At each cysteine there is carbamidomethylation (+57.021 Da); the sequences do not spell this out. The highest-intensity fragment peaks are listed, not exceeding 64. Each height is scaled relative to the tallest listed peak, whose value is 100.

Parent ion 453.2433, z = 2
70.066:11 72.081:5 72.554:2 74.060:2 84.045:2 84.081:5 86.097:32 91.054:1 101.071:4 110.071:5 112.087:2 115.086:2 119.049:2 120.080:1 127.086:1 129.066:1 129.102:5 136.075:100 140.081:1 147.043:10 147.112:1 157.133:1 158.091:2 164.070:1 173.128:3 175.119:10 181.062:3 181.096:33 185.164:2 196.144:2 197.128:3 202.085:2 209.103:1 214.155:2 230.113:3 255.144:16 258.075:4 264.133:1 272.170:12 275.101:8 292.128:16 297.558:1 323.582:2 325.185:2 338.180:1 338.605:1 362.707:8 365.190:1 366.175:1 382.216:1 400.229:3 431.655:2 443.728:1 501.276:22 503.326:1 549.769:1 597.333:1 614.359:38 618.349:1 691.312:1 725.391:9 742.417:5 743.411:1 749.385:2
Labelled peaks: y1 +R 175.12; y2 +P 272.17; y3 +Q 400.23; y4 +T 501.28; y5 +I 614.36; y6 +Q 742.42; b2 +YQ 292.13; y1-NH3 158.09; y2-NH3 255.14; y3-H2O 382.22; y5-NH3 597.33; y6-NH3 725.39; y6-H2O(2+) 362.71; b2-NH3 275.10; a2 264.13; TQ internal 230.11; P immonium 70.07; T immonium 74.06; Q-NH3 immonium 84.05; L/I immonium 86.10; Q immonium 101.07; R-NH3 immonium 112.09; Y immonium 136.08
Best hit: YQITQPR
Est. probability: 99%
Mods: none
Calculated monoisotopic mass: 904.4767 Da
Protein match: Protease HtpX (htpX, A0A0K2G9D3)
Measured neutral mass: 904.472 Da

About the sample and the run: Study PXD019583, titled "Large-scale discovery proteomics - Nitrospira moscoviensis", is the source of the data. The biological source of the sample is Nitrospira moscoviensis. Digestion of the proteins employed trypsin. Instrument: Q Exactive.